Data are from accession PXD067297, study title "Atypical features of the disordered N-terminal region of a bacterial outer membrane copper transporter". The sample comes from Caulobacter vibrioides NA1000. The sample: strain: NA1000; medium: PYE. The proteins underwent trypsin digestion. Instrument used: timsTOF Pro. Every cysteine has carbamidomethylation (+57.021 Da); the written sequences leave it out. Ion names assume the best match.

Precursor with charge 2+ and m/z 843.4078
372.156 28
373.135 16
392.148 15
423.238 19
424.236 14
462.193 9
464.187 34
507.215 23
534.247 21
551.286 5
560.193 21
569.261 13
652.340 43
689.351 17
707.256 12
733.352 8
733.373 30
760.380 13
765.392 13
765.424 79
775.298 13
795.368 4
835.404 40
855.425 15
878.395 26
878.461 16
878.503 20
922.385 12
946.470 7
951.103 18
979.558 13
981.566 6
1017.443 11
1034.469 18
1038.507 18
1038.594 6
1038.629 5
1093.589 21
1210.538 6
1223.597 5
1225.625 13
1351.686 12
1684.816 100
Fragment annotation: {"y3": 423.24, "y4": 551.29, "y5": 652.34, "y6": 765.42, "y7": 878.50, "y8": 979.56, "y9": 1093.59, "y12++": 733.37, "b4": 464.19, "b6": 707.26, "b9": 1034.47, "b9-NH3": 1017.44, "DQE internal": 373.14}
Possible identities:
* GYDQENTLLTQFTR [99%]
Modified residues: none
Calculated mass: 1684.8057 Da
Error: -2.7 ppm
Intensity explained: 39%
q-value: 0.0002
From protein: OAR protein (CCNA_00974, A0A0H3C6X0)
Precursor neutral mass: 1684.801 Da
Order taken from the database: G1-Y2, D3-Q4, F12-R14